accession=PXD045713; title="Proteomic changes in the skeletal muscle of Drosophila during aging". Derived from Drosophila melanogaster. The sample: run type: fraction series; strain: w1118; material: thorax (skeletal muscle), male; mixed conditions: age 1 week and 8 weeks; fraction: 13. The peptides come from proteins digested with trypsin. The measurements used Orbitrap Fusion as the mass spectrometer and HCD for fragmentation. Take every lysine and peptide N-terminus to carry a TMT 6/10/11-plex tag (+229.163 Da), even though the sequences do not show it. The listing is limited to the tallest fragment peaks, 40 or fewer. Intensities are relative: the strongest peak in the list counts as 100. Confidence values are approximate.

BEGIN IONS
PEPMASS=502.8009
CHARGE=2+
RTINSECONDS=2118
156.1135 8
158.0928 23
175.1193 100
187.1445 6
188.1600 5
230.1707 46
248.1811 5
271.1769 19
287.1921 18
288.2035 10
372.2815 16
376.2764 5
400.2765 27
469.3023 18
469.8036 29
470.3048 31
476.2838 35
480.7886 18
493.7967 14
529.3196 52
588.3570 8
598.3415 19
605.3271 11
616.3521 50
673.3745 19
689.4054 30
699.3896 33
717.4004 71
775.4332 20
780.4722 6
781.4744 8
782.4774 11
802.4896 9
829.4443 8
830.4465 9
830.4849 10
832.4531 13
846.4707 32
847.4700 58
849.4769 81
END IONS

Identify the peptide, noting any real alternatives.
{"GIESTLR": "99%"}

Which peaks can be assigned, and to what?
175.1193,y1
717.4004,b5
529.3196,b3
616.3521,b4
230.1707,whole tag
476.2838,y4
699.3896,b5-18
689.4054,a5
400.2765,b2
158.0928,y1-17
598.3415,b4-18
271.1769,y2-17
287.1921,b1
372.2815,a2
493.7967,precursor-18^2
605.3271,y5
288.2035,y2
830.4849,b6
802.4896,a6
588.3570,a4

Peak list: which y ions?
y1, y2, y4 and y5.